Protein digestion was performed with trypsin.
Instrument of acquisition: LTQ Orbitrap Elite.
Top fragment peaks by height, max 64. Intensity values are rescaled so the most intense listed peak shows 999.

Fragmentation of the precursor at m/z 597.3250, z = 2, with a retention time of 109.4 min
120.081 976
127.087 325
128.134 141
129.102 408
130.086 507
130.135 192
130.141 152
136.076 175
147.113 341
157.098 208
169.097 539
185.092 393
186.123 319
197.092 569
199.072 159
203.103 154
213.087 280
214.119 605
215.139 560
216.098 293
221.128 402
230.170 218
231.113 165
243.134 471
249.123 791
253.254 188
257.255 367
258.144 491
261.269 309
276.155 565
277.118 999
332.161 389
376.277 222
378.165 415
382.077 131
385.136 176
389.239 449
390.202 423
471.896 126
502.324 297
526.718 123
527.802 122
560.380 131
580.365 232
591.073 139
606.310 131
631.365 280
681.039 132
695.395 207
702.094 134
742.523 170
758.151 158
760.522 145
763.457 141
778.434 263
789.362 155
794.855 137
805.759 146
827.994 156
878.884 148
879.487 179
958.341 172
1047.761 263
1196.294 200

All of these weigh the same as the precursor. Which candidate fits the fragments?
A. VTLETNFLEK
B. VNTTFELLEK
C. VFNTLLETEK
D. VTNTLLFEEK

Answer: B

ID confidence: 0.99
Peak identities: imm. F at 120.081, y1-H2O at 129.102, y1-NH3 at 130.086, y1 at 147.113, a2 at 186.123, b2-NH3 at 197.092, b2 at 214.119, y2-H2O at 258.144, y2 at 276.155, int(TFE) at 378.165, y3 at 389.239, int(FEL) at 390.202, y4 at 502.324, y5 at 631.365, y6 at 778.434, y7 at 879.487